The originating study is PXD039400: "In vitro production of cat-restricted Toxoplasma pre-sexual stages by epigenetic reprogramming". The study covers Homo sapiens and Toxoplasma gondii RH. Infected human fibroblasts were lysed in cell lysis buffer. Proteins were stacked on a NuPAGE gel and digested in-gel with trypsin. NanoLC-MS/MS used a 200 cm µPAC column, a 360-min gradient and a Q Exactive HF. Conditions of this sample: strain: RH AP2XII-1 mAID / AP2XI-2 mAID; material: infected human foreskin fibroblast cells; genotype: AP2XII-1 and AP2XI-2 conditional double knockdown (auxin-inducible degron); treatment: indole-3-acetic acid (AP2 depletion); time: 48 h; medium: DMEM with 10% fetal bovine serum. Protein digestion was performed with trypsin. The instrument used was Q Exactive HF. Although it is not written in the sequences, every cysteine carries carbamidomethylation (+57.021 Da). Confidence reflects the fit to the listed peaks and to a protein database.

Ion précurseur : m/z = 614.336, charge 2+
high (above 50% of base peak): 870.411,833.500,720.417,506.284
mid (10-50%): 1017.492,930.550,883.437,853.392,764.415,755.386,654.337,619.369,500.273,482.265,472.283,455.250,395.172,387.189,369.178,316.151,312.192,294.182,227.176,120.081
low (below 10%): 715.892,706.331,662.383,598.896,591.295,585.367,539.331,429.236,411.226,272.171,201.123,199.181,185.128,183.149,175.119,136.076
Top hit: (pyro)-QWPLTLPHPR (confident, 99%)
Monoisotopic mass: 1226.6560 Da | Explained intensity: 46% | Backbone bonds with an ion: 7 of 9 | Organism: Toxoplasma gondii | Order not fixed by the main ion series: Q1-W2, P7-H8
Fragment matches: y(1) = 175.119, y(2) = 272.171, y(4) = 506.284, y(5) = 619.369, y(6) = 720.417, y(7) = 833.500, y(8) = 930.550, b(3) = 395.172, b(5)-H2O = 591.295, int(PLT-H2O) = 294.182, int(PLT) = 312.192